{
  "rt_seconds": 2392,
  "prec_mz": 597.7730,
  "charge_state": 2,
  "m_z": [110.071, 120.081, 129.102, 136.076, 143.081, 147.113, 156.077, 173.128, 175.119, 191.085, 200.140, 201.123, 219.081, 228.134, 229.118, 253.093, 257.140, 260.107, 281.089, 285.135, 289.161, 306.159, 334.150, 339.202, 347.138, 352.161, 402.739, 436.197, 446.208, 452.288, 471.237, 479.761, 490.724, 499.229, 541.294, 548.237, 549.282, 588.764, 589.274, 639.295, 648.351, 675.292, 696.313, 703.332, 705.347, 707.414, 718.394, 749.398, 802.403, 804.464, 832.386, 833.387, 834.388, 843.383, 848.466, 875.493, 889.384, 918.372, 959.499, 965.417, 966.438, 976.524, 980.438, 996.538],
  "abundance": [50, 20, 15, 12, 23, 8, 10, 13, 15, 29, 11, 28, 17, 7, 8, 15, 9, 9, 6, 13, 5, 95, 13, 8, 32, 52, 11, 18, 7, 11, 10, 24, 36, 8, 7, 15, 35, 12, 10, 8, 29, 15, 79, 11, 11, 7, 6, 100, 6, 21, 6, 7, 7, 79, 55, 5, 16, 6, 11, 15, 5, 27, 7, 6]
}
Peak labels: 175.119 -> y1, 306.159 -> y2, 639.295 -> y5, 696.313 -> y6, 843.383 -> y7, 980.438 -> y8, 490.724 -> y8 2+, 548.237 -> y9 2+, 352.161 -> b3, 499.229 -> b4, 889.384 -> b8, 334.150 -> b3-H2O, 471.237 -> a4, 588.764 -> precursor-H2O 2+, 253.093 -> internal DH, 257.140 -> internal HF-CO, 285.135 -> internal HF, 110.071 -> imm H, 120.081 -> imm F
Possible sequences:
- VDHFGFADMR	0.99
Molecular formula: C53H75N15O15S
Precursor error: +2.2 ppm
Bonds covered: 7 of 9
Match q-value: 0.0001
Source protein: Lysosomal Pro-X carboxypeptidase (Prcp, Q7TMR0)
Location: 55-64
Taxon: Mus musculus
Likely co-fragmented peptide: SMQVTVLTC[+57.0215]R (2+, m/z 597.80): 219.081 -> b2, 347.138 -> b3, 436.197 -> y3, 446.208 -> b4, 549.282 -> y4, 648.351 -> y5, 749.398 -> y6, 848.466 -> y7, 976.524 -> y8

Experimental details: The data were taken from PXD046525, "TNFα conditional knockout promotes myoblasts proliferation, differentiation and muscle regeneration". Material from Mus musculus was analysed. Conditions of this sample: material: primary myoblasts; genotype: floxed control (Tnf flox); time: 2 days differentiation; extract: cytoplasmic protein fraction. Digestion: trypsin. Instrument = Orbitrap Exploris 480; fragmentation = HCD.